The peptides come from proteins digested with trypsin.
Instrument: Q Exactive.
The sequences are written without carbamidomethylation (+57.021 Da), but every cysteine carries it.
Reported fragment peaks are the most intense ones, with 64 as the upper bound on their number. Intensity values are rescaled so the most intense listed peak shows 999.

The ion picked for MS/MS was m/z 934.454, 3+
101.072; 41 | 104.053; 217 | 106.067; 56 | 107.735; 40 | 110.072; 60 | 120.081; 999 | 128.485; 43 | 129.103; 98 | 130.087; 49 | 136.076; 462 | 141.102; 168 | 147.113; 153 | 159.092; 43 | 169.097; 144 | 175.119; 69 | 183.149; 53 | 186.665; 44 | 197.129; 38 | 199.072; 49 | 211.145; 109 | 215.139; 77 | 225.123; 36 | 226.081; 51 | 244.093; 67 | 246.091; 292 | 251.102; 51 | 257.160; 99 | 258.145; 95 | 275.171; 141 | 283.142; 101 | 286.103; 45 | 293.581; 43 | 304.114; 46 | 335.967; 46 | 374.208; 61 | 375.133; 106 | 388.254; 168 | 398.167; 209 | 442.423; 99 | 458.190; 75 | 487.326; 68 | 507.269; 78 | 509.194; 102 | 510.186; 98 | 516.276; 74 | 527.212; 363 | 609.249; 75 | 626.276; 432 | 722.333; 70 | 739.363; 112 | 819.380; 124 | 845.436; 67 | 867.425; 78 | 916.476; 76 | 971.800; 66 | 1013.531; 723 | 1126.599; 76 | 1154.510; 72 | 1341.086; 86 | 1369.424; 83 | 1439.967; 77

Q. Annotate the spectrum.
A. 120.081 -> Imm-F; 1013.531 -> y9+; 136.076 -> Imm-Y; 626.276 -> int(PANDEV); 527.212 -> int(PANDE); 246.091 -> b2+; 104.053 -> Imm-M; 398.167 -> int(PAND); 141.102 -> int(PA-CO); 388.254 -> y3+; 147.113 -> y1+; 169.097 -> int(PA); 275.171 -> y2+; 819.380 -> b7+; 211.145 -> int(PL); 375.133 -> b3+; 283.142 -> int(PAN); 257.160 -> y2-H2O+; 129.103 -> y1-H2O+; 258.145 -> y2-NH3+; 507.269 -> y9++; 916.476 -> y8+; 1126.599 -> y10+; 458.190 -> int(NDEV); 1154.510 -> b10+; 487.326 -> y4+; 845.436 -> y7+; 244.093 -> int(NE); 374.208 -> int(PLY); 183.149 -> int(PL-CO); 226.081 -> int(NE-H2O); 130.087 -> y1-NH3+; 304.114 -> int(SDT); 286.103 -> int(SDT-H2O); 101.072 -> Imm-Q

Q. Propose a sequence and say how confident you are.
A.
1) MNEPLYAAYTASDTFIPANDEVIQK (prob. 0.99)

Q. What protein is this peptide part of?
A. Transglutaminase-like domain-containing protein (FUT82_03950, A0AAE6IRW0, Treponema phagedenis), residues 351 to 375; it is shared, with other genes numbering 1.

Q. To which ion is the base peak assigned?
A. m/z 120.081 is identified as Imm-F, representing the immonium ion of phenylalanine.

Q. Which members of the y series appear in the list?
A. y1, y2, y3, y4, y7, y8, y9 and y10.

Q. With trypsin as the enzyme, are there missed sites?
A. It has none.